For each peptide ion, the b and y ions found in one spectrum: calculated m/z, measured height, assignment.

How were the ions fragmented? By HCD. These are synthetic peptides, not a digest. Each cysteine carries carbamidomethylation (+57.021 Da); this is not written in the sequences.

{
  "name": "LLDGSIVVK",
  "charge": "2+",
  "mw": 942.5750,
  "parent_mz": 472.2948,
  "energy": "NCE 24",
  "mz_array": [147.113, 227.175, 246.181, 342.202, 345.250, 415.753, 602.387, 717.414, 830.498],
  "intensity_array": [30, 260, 20, 30, 20, 20, 100, 999, 190],
  "assignment": ["y1", "b2", "y2", "b3", "y3", "y8++", "y6", "y7", "y8"]
}

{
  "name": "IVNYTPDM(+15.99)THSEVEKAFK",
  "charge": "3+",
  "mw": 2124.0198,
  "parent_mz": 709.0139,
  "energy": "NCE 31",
  "mz_array": [147.113, 213.160, 294.181, 327.203, 365.218, 493.313, 537.783, 591.314, 661.824, 719.338, 767.864, 818.388, 899.919, 916.430, 937.499, 956.941, 1006.475, 1074.558, 1175.605, 1534.721],
  "intensity_array": [230, 450, 230, 240, 220, 70, 50, 50, 70, 100, 999, 569, 150, 110, 70, 390, 60, 100, 90, 150],
  "assignment": ["y1", "b2", "y2", "b3", "y3", "y4", "y9++", "b5", "y11++", "y12++", "y13++", "y14++", "y15++", "b16++", "y8", "y16++", "y17++", "y9", "y10", "y13"]
}

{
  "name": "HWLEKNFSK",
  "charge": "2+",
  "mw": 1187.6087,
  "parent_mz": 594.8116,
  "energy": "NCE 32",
  "mz_array": [147.113, 234.145, 324.146, 381.213, 404.709, 437.230, 478.243, 495.256, 521.759, 526.282, 566.272, 623.351, 694.367, 752.394, 808.410, 865.478, 955.478, 1042.510, 1051.557],
  "intensity_array": [170, 250, 919, 110, 20, 110, 60, 190, 60, 280, 140, 200, 80, 280, 30, 999, 90, 60, 639],
  "assignment": ["y1", "y2", "b2", "y3", "b6++", "b3", "b7++", "y4", "b8++", "y8++", "b4", "y5", "b5", "y6", "b6", "y7", "b7", "b8", "y8"]
}

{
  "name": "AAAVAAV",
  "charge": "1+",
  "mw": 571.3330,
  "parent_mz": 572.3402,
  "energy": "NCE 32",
  "mz_array": [118.086, 143.081, 189.123, 214.119, 260.160, 313.187, 359.229, 384.224, 455.261],
  "intensity_array": [40, 210, 90, 999, 60, 649, 30, 440, 130],
  "assignment": ["y1", "b2", "y2", "b3", "y3", "b4", "y4", "b5", "b6"]
}

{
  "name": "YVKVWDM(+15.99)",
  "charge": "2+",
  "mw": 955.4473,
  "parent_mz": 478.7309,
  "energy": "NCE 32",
  "mz_array": [166.053, 263.139, 281.080, 391.234, 467.159, 490.302, 566.228, 694.323, 791.409, 793.391],
  "intensity_array": [969, 220, 460, 60, 380, 270, 90, 999, 90, 300],
  "assignment": ["y1", "b2", "y2", "b3", "y3", "b4", "y4", "y5", "b6", "y6"]
}

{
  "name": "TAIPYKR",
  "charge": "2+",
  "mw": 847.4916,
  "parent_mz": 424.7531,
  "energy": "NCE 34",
  "mz_array": [173.092, 175.119, 282.169, 303.214, 338.711, 466.277, 546.292, 563.330, 676.414, 747.451],
  "intensity_array": [280, 130, 190, 30, 30, 80, 90, 999, 130, 30],
  "assignment": ["b2", "y1", "y4++", "y2", "y5++", "y3", "b5", "y4", "y5", "y6"]
}

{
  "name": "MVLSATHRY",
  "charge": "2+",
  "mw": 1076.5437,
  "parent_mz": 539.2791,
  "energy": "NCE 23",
  "mz_array": [182.081, 231.116, 338.182, 344.200, 367.683, 424.225, 431.232, 448.742, 473.759, 475.241, 502.269, 576.289, 647.326, 734.358, 740.376, 847.442, 946.510],
  "intensity_array": [50, 659, 80, 190, 80, 849, 40, 180, 180, 120, 30, 230, 250, 739, 30, 999, 70],
  "assignment": ["y1", "b2", "y2", "b3", "y6++", "y7++", "b4", "b8++", "y8++", "y3", "b5", "y4", "y5", "y6", "b7", "y7", "y8"]
}

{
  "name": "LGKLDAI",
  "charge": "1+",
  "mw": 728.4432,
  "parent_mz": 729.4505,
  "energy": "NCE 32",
  "mz_array": [171.113, 203.139, 299.208, 318.166, 412.292, 431.250, 527.319, 559.345, 598.356, 616.366],
  "intensity_array": [20, 50, 480, 10, 999, 30, 649, 200, 719, 240],
  "assignment": ["b2", "y2", "b3", "y3", "b4", "y4", "b5", "y5", "b6", "y6"]
}

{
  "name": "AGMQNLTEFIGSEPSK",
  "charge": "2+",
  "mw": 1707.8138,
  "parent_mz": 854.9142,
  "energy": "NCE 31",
  "mz_array": [129.066, 147.113, 234.145, 260.106, 331.198, 388.165, 460.240, 502.208, 547.272, 604.294, 615.292, 717.378, 845.382, 864.446, 992.451, 993.489, 1094.536, 1105.535, 1207.620, 1321.663, 1449.722],
  "intensity_array": [10, 70, 110, 240, 939, 100, 100, 80, 140, 729, 150, 310, 10, 360, 20, 350, 999, 20, 270, 340, 20],
  "assignment": ["b2", "y1", "y2", "b3", "y3", "b4", "y4", "b5", "y5", "y6", "b6", "y7", "b8", "y8", "b9", "y9", "y10", "b10", "y11", "y12", "y13"]
}

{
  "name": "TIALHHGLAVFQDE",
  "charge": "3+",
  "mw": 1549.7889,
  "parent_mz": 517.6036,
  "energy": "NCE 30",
  "mz_array": [148.060, 215.139, 263.087, 286.176, 365.703, 422.245, 457.764, 507.298, 536.319, 580.832, 644.862, 673.378, 702.375, 730.399, 843.484, 914.521, 1013.589, 1160.657],
  "intensity_array": [899, 210, 609, 80, 30, 170, 999, 819, 50, 190, 70, 40, 110, 40, 80, 280, 250, 80],
  "assignment": ["y1", "b2", "y2", "b3", "b7++", "b8++", "b9++", "b10++", "b5", "b11++", "b12++", "b6", "b13++", "b7", "b8", "b9", "b10", "b11"]
}

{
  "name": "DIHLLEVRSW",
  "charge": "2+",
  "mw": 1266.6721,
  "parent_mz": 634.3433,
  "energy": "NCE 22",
  "mz_array": [205.097, 229.118, 292.129, 366.177, 448.230, 479.261, 488.782, 520.288, 532.298, 547.299, 576.830, 592.345, 676.341, 721.388, 789.425, 820.456, 902.509, 976.557, 1039.568, 1063.589],
  "intensity_array": [30, 10, 60, 430, 110, 390, 100, 999, 70, 160, 320, 180, 310, 140, 539, 70, 410, 40, 50, 20],
  "assignment": ["y1", "b2", "y2", "b3", "y3", "b4", "b8++", "y8++", "b9++", "y4", "y9++", "b5", "y5", "b6", "y6", "b7", "y7", "b8", "y8", "b9"]
}